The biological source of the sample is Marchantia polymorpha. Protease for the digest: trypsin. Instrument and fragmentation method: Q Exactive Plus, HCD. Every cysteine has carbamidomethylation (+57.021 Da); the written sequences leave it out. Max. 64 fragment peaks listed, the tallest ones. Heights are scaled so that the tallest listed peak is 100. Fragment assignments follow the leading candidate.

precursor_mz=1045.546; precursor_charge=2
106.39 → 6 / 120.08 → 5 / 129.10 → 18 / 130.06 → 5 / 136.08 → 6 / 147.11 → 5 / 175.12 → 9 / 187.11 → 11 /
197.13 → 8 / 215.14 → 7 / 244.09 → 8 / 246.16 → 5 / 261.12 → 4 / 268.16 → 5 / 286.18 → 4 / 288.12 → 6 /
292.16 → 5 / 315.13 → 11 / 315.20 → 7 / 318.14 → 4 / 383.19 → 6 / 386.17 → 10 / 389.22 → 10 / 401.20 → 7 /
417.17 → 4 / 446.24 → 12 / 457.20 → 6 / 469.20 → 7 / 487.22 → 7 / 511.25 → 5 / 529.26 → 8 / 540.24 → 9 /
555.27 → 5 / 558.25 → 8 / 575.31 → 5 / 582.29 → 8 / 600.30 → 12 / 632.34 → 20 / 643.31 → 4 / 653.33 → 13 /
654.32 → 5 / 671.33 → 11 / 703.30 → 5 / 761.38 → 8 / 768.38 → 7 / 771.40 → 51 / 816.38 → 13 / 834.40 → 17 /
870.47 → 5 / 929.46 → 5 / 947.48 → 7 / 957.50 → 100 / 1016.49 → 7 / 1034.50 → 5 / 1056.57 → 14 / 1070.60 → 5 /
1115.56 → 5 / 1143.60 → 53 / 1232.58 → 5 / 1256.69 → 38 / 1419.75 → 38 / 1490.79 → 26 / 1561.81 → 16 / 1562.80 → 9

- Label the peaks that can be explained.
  {"187.11": "y_2", "315.20": "y_3", "575.31": "y_5", "632.34": "y_6", "761.38": "y_7", "957.50": "y_9", "1056.57": "y_10", "1143.60": "y_11", "1256.69": "y_12", "1419.75": "y_13", "1490.79": "y_14", "1561.81": "y_15", "215.14": "b_2", "286.18": "b_3", "401.20": "b_4", "529.26": "b_5", "600.30": "b_6", "671.33": "b_7", "834.40": "b_8", "947.48": "b_9", "1034.50": "b_10", "197.13": "b_2-H2O", "268.16": "b_3-H2O", "383.19": "b_4-H2O", "511.25": "b_5-H2O", "582.29": "b_6-H2O", "653.33": "b_7-H2O", "654.32": "b_7-NH3", "816.38": "b_8-H2O", "929.46": "b_9-H2O", "1016.49": "b_10-H2O", "1115.56": "b_11-H2O", "244.09": "int DQ", "261.12": "int PY", "288.12": "int TAD", "292.16": "int YK", "315.13": "int ADQ", "318.14": "int GPY", "386.17": "int ADQA", "389.22": "int PYK", "446.24": "int GPYK", "643.31": "int PVEGPY", "136.08": "imm(Y)"}

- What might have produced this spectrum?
  LTADQAAYISVPVEGPYKPA
Confidence: 99%

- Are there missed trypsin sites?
  No missed cleavages.